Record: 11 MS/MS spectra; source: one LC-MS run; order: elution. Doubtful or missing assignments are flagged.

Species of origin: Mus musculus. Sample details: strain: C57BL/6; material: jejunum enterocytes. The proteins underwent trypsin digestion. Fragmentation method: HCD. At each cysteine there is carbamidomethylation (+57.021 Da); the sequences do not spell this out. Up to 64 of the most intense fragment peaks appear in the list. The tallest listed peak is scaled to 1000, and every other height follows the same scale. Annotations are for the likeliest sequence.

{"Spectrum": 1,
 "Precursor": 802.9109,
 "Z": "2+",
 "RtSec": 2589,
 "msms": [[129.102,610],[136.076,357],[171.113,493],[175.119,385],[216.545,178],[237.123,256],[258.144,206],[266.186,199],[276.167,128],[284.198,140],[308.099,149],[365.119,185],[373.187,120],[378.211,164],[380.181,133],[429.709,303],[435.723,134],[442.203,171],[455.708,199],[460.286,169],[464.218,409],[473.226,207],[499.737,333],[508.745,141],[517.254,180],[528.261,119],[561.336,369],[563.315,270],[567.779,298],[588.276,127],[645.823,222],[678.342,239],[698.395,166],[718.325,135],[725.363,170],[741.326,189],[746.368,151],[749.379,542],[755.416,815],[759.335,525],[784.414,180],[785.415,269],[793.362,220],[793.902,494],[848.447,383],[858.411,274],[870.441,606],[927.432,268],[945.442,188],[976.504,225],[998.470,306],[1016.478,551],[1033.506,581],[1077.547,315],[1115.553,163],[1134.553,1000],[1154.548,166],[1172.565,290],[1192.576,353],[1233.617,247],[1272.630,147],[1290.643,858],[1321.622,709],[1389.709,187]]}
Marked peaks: 1321.622 [y12]; 749.379 [y7]; 793.902 [p-H2O^2+]; 175.119 [y1]; 848.447 [y8]; 1192.576 [y11]; 1077.547 [y10]; 563.315 [y5]; 678.342 [y6]; 976.504 [y9]; 266.186 [b2-H2O]; 725.363 [y13^2+]; 284.198 [b2]; 588.276 [y11-NH3^2+]; 528.261 [b4]
Peptide candidates:
#1 (ac)-LKEDTQVADVTTSR, probability 0.85
Chemical formula: C66H113N19O27
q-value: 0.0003
Protein: Fatty acid synthase (Fasn, P19096)

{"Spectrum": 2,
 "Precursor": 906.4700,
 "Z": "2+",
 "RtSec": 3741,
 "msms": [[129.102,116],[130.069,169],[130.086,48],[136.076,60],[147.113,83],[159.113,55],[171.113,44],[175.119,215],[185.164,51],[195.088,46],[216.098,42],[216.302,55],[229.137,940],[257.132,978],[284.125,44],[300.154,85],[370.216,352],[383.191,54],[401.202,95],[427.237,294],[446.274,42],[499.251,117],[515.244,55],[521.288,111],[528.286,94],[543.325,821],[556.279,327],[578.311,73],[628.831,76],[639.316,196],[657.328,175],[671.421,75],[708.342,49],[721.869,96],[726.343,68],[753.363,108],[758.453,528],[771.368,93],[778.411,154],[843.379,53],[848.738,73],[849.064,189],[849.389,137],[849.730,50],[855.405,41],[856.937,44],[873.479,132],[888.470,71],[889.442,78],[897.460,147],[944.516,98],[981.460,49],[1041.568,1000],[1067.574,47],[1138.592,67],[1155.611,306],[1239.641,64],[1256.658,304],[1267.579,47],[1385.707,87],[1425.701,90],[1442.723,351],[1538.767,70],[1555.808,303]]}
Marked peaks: 1041.568 [y10]; 257.132 [b2]; 229.137 [a2]; 543.325 [y5]; 758.453 [y7]; 370.216 [b3]; 1442.723 [y14]; 556.279 [b5]; 1155.611 [y11]; 1256.658 [y12]; 1555.808 [y15]; 427.237 [b4]; 175.119 [y1]; 639.316 [b6-H2O]; 657.328 [b6]; 778.411 [y15^2+]; 897.460 [p-H2O^2+]; 873.479 [y8]; 499.251 [internal PADSK]; 521.288 [y10^2+]; 753.363 [b7-H2O]; 944.516 [y9]; 721.869 [y14^2+]; 401.202 [internal LGET]; 528.286 [a5]; 771.368 [b7]; 1425.701 [y14-NH3]; 1385.707 [y13]; 300.154 [internal LGE]; 628.831 [y12^2+]; 671.421 [y6]; 578.311 [y11^2+]; 1538.767 [y15-NH3]; 1138.592 [y11-NH3]; 1239.641 [y12-NH3]; 284.125 [internal PAD]; 171.113 [internal LG]; 446.274 [y4]; 216.098 [internal TN]
Peptide candidates:
#1 (+26)-VMLGETNPADSKPGTIR, probability 0.80

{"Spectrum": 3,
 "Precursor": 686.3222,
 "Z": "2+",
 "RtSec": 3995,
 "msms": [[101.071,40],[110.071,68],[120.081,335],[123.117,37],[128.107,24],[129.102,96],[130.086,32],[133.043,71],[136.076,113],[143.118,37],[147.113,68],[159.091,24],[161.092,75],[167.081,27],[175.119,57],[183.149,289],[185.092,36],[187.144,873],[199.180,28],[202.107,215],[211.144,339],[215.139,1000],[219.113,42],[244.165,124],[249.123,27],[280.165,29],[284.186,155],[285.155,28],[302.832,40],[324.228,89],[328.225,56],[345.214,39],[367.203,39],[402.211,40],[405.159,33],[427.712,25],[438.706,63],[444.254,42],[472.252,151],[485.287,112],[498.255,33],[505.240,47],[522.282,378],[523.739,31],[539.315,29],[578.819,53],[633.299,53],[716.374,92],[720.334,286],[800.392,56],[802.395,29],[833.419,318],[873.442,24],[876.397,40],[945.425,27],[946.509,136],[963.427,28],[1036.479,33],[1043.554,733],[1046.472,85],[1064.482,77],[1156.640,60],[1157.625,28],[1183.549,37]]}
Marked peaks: 120.081 [F immonium]; 472.252 [b4]; 716.374 [b6]; 1046.472 [b9-H2O]; 1064.482 [b9]; 161.092 [y2]; 133.043 [C(cam) immonium]; 438.706 [b7^2+]; 444.254 [a4]; 876.397 [b7]; 523.739 [b9-H2O^2+]; 963.427 [b8]; 945.425 [b8-H2O]
Peptide candidates:
#1 DRTVPFCSTFAA, probability 0.90
Chemical formula: C60H90N16O19S
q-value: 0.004
Protein: Transketolase (Tkt, P40142)

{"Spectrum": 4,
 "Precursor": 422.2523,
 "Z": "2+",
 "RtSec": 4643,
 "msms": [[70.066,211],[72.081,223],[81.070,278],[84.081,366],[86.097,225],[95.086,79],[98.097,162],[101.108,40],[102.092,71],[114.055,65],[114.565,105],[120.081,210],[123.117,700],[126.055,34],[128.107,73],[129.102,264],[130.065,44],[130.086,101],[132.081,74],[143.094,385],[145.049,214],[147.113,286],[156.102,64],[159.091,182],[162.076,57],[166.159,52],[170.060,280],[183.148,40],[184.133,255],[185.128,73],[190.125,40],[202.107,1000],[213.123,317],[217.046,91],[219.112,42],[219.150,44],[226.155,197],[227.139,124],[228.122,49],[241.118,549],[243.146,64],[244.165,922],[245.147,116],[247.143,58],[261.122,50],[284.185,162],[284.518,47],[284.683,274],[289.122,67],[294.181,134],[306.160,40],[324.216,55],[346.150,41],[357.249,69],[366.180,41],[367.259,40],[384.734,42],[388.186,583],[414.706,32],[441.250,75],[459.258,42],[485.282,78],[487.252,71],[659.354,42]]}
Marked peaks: 244.165 [y2]; 388.186 [b3]; 241.118 [b2]; 84.081 [K-NH3 immonium]; 213.123 [a2]; 147.113 [y1]; 129.102 [y1-H2O]; 86.097 [L/I immonium]; 72.081 [V immonium]; 70.066 [P immonium]; 120.081 [F immonium]; 226.155 [y2-H2O]; 98.097 [a1]; 227.139 [y2-NH3]; 130.086 [y1-NH3]; 487.252 [b4]; 357.249 [y3]; 459.258 [a4]; 101.108 [K immonium]
Peptide candidates:
#1 (+26)-VDFVIPK, probability 0.90
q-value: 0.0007
Protein: Cold shock domain-containing protein E1 (Csde1, Q91W50)

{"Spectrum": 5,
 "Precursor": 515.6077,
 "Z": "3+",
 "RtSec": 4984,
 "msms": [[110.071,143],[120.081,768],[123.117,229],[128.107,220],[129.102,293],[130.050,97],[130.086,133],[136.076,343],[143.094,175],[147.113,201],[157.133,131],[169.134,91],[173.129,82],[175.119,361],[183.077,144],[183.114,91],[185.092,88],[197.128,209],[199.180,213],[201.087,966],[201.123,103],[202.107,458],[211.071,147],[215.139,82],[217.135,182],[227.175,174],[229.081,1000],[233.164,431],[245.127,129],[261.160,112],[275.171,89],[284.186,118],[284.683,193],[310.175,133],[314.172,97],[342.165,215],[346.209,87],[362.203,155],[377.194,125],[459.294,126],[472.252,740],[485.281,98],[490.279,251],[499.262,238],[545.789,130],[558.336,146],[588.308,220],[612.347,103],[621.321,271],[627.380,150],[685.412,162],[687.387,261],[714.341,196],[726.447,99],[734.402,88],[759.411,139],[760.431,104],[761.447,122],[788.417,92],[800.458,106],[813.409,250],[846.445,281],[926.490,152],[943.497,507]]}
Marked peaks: 229.081 [b2]; 201.087 [a2]; 120.081 [F immonium]; 472.252 [y8^2+]; 943.497 [y8]; 233.164 [internal LF-CO]; 129.102 [y1-H2O]; 846.445 [y7]; 499.262 [y4]; 342.165 [b3]; 199.180 [internal IL-CO]; 147.113 [y1]; 217.135 [internal FP-CO]; 227.175 [internal IL]; 362.203 [y3]; 211.071 [b2-H2O]; 110.071 [H immonium]; 759.411 [y6]; 130.086 [y1-NH3]; 545.789 [y9^2+]; 245.127 [internal FP]; 261.160 [internal LF]; 612.347 [y5]; 130.050 [a1]; 314.172 [a3]; 275.171 [y2]; 185.092 [internal PS]
Peptide candidates:
#1 (ac)-DAILFPSFIHSQK, probability 0.40
#2 (ac)-DALLFPSFIHSQK, probability 0.40
Leucine and isoleucine cannot be told apart here.

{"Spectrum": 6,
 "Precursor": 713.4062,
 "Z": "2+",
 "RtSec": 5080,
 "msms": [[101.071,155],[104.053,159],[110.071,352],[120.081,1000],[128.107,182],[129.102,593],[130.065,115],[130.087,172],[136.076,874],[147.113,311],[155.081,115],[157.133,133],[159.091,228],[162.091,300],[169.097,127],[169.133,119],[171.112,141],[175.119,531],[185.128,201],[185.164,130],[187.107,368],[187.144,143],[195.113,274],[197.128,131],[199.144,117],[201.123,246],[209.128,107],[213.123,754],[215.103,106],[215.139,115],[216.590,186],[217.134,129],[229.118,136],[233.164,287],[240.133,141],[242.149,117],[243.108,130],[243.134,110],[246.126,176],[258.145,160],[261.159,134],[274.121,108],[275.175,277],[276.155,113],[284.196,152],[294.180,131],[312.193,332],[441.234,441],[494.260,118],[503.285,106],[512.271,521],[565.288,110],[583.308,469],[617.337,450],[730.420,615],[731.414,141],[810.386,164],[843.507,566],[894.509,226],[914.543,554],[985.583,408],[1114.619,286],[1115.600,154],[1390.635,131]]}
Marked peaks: 213.123 [b2]; 730.420 [y6]; 843.507 [y7]; 914.543 [y8]; 175.119 [y1]; 512.271 [b5]; 583.308 [b6]; 617.337 [y5]; 441.234 [b4]; 985.583 [y9]; 312.193 [b3]; 1114.619 [y10]; 195.113 [b2-H2O]; 201.123 [internal VE-CO]; 185.128 [a2]; 128.107 [a1]; 284.196 [a3]; 229.118 [internal VE]; 294.180 [b3-H2O]; 494.260 [b5-H2O]
Peptide candidates:
#1 (ac)-LGVEAALINTNLR, probability 0.85
Chemical formula: C62H108N18O20
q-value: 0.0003
Protein: Long-chain fatty acid transport protein 4 (Slc27a4, Q91VE0)

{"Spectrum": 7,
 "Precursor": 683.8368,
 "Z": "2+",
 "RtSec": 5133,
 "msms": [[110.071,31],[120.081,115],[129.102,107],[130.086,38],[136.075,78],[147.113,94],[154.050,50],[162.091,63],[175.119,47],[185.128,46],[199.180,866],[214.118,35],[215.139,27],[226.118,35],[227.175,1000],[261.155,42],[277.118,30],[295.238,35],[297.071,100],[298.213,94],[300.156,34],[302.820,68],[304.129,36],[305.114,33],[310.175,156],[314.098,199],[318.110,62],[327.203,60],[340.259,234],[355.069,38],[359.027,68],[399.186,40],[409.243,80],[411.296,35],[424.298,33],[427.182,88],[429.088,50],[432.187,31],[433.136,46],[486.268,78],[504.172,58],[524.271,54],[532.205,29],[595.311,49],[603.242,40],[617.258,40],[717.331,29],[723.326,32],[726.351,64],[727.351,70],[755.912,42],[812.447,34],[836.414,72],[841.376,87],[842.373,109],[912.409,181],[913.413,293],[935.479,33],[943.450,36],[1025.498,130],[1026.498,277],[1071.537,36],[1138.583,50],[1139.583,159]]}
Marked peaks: 120.081 [F immonium]; 129.102 [y1-H2O]; 147.113 [y1]; 836.414 [y7]; 162.091 [a1]; 130.086 [y1-NH3]; 304.129 [b2]; 935.479 [y8]; 723.326 [y6]; 432.187 [b3]
Peptide candidates:
#1 (ac)-FNQVLDQFGEK, probability 0.40

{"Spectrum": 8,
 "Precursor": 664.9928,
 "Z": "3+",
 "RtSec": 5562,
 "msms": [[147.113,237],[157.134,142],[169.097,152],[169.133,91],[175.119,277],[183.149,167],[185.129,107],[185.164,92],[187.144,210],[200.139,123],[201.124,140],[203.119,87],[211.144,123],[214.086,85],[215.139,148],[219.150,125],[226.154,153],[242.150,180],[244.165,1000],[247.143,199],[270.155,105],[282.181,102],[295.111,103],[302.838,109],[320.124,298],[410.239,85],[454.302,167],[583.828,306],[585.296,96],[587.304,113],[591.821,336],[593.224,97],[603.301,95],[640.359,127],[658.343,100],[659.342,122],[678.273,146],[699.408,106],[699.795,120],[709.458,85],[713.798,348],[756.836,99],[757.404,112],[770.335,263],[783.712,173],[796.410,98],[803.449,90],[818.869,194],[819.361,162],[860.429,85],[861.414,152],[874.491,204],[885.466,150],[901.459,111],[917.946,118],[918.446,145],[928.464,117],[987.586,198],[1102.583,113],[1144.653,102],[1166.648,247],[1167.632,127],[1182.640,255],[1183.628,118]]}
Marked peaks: 244.165 [y2]; 147.113 [y1]; 454.302 [y4]; 226.154 [y2-H2O]; 918.446 [y17^2+ isotope]; 917.946 [y17^2+]; 860.429 [y16^2+]; 709.458 [y7]
Peptide candidates:
#1 GTDECAIESIAVAAIPIPK, carrying a calcium ion in place of two protons (+37.947 Da) at an undetermined site, probability 0.40

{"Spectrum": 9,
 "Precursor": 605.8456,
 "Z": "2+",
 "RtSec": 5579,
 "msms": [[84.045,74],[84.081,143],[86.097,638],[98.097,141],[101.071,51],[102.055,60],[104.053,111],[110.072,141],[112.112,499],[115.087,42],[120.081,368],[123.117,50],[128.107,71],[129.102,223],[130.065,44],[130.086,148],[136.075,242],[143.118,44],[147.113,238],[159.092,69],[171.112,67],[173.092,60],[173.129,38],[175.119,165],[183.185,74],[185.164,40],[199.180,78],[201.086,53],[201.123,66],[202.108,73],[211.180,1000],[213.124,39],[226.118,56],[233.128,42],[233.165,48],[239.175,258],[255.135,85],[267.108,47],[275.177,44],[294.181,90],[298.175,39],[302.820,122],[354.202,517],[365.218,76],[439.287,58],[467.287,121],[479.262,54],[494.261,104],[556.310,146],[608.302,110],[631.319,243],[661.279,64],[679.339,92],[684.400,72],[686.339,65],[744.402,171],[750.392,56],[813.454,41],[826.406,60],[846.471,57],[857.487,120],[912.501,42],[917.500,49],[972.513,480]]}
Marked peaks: 211.180 [a2]; 86.097 [L/I immonium]; 354.202 [b3]; 972.513 [y8]; 120.081 [F immonium]; 239.175 [b2]; 631.319 [y5]; 147.113 [y1]; 129.102 [y1-H2O]; 744.402 [y6]; 130.086 [y1-NH3]; 84.081 [K-NH3 immonium]; 98.097 [a1]; 110.072 [H immonium]; 467.287 [b4]; 857.487 [y7]; 494.261 [y4]; 294.181 [y2]; 365.218 [y3]; 84.045 [E-H2O immonium]; 173.092 [internal EA-CO]; 102.055 [E immonium]; 846.471 [b7]; 479.262 [internal DLLH]; 201.086 [internal EA]; 917.500 [b8]; 267.108 [internal HE]
Peptide candidates:
#1 (+26)-VLDLLHEAFK, probability 0.50

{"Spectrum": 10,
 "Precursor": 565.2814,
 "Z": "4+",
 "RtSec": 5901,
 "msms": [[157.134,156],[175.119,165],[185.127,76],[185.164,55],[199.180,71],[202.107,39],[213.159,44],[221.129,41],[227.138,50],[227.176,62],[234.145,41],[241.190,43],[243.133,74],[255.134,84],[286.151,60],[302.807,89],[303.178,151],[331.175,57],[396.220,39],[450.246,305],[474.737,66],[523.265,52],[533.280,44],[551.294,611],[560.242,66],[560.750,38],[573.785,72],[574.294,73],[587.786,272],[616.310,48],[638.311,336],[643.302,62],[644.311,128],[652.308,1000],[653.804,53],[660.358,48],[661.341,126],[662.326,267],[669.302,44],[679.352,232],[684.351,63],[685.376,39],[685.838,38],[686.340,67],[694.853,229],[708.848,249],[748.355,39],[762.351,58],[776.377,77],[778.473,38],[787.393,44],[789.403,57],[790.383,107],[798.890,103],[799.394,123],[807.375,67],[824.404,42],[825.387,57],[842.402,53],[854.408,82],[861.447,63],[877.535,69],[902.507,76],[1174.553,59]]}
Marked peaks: 551.294 [y4]; 450.246 [y3]; 662.326 [y5-NH3]; 679.352 [y5]; 175.119 [y1]; 157.134 [a2]; 303.178 [y2]; 661.341 [y5-H2O]; 185.127 [b2]; 286.151 [y2-NH3]; 825.387 [y6-NH3]; 331.175 [y5-H2O^2+]; 533.280 [y4-H2O]; 824.404 [y6-H2O]
Peptide candidates:
#1 ALLELQLEPEELYQTFQR with a calcium ion in place of two protons (+37.947 Da) (unlocalised), probability 0.20
#2 ALLELQLEPEEIYQTFQR plus a calcium ion in place of two protons (+37.947 Da), site not determined, probability 0.20
Leucine and isoleucine cannot be told apart here.

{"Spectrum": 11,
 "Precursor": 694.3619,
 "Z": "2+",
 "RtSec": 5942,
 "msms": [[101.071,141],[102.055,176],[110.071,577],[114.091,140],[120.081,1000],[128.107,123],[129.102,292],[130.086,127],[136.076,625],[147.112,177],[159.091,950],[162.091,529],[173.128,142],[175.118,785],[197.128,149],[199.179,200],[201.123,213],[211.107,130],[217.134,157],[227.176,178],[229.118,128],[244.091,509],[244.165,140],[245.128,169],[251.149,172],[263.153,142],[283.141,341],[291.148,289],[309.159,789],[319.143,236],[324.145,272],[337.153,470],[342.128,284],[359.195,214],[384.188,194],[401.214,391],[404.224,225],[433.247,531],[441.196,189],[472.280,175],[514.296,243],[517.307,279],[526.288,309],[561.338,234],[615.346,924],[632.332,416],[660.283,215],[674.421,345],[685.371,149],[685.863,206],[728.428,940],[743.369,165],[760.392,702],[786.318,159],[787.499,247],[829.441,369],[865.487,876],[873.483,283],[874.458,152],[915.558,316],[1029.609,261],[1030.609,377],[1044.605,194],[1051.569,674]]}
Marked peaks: 120.081 [F immonium]; 159.091 [W immonium]; 728.428 [y6]; 615.346 [y5]; 865.487 [y7]; 309.159 [a2]; 175.118 [y1]; 1051.569 [y8]; 110.071 [H immonium]; 433.247 [y7^2+]; 162.091 [a1]; 337.153 [b2]; 401.214 [y3]; 526.288 [y8^2+]; 324.145 [internal WH]; 514.296 [y4]; 319.143 [b2-H2O]; 384.188 [y3-NH3]; 102.055 [E immonium]; 251.149 [internal HL]
Peptide candidates:
#1 (ac)-FFWHLTLPER, probability 0.80